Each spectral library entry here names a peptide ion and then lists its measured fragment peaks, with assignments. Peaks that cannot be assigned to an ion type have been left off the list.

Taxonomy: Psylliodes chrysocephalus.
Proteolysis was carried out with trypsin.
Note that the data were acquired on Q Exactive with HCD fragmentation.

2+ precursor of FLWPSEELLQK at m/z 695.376
120.081 ... 28% = immonium F
129.102 ... 5% = y1-18
130.086 ... 3% = y1-17
147.113 ... 5% = y1
159.092 ... 100% = immonium W
233.165 ... 32% = a2
258.144 ... 4% = y2-17
261.160 ... 21% = b2
275.171 ... 3% = y2
300.170 ... 3% = internal-LW
314.135 ... 2% = internal-PSE
388.255 ... 6% = y3
443.177 ... 6% = internal-PSEE
447.237 ... 4% = b3
472.258 ... 16% = y8^2+
501.340 ... 5% = y4
556.260 ... 8% = internal-PSEEL
556.785 ... 5% = y9-17^2+
565.298 ... 11% = y9^2+
630.384 ... 3% = y5
669.343 ... 9% = internal-PSEELL
759.424 ... 5% = y6
846.457 ... 8% = y7
925.497 ... 2% = y8-18
943.510 ... 61% = y8
1129.591 ... 11% = y9
Reliability: 0.99